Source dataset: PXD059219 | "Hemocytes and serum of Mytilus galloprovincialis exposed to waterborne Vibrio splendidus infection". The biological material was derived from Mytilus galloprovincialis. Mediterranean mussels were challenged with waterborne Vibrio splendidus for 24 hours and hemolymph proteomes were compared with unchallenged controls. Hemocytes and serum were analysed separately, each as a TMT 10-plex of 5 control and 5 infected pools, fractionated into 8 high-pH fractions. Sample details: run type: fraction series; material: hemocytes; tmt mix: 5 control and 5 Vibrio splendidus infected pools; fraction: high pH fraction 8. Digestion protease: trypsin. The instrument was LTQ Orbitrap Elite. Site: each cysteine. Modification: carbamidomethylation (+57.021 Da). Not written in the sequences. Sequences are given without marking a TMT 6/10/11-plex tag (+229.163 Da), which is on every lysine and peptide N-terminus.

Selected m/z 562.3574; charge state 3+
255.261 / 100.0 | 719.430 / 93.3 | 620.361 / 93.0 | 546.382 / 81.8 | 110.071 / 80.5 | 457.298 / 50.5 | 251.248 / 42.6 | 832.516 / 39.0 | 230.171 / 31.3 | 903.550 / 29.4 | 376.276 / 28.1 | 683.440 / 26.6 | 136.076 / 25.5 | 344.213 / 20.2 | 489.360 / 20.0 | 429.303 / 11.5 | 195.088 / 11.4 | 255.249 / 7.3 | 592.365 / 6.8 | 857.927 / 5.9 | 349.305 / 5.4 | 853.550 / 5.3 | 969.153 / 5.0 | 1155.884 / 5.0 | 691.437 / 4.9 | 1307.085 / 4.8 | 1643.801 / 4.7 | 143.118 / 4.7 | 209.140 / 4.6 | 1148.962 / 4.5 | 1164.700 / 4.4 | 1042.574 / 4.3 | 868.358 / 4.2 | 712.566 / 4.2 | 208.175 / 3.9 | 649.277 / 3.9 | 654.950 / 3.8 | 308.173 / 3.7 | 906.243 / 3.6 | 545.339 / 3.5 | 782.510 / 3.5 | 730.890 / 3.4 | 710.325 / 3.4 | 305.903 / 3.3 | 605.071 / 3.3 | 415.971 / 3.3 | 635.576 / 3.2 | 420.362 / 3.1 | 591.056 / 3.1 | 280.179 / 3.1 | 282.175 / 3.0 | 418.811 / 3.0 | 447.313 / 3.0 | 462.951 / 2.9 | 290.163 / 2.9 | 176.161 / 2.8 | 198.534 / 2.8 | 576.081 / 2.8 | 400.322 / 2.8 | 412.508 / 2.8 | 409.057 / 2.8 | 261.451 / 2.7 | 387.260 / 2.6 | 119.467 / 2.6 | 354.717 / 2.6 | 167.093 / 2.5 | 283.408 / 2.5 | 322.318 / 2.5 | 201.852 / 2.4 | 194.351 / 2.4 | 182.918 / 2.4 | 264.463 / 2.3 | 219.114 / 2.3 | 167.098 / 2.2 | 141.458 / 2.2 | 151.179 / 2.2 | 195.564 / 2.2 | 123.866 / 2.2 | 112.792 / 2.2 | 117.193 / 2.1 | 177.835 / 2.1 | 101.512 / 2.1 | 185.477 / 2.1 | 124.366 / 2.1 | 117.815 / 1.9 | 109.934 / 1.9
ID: NLYVIAVHGIK - very high
Elemental formula: C74[13C]8H135N17[15N]2O18
Calculated monoisotopic mass: 1684.0442 Da
Error: +3.7 ppm
Cleavages seen: 10 of 10
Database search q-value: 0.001
From protein: Large ribosomal subunit protein uL14 (AM593_04477, A0A3R5Q2L8)
Location: 19-29
Species: Mytilus galloprovincialis
Order not shown by the fragments: none
What each peak is:
719.430: b4
620.361: b3
546.382: y3
110.071: immonium H
457.298: b2
832.516: b5
230.171: tag ion
903.550: b6
376.276: y1
683.440: y4
136.076: immonium Y
344.213: b1
489.360: y2
429.303: a2
195.088: internal HG
592.365: a3
853.550: y6
691.437: a4
308.173: internal AVH
782.510: y5
167.093: internal HG-28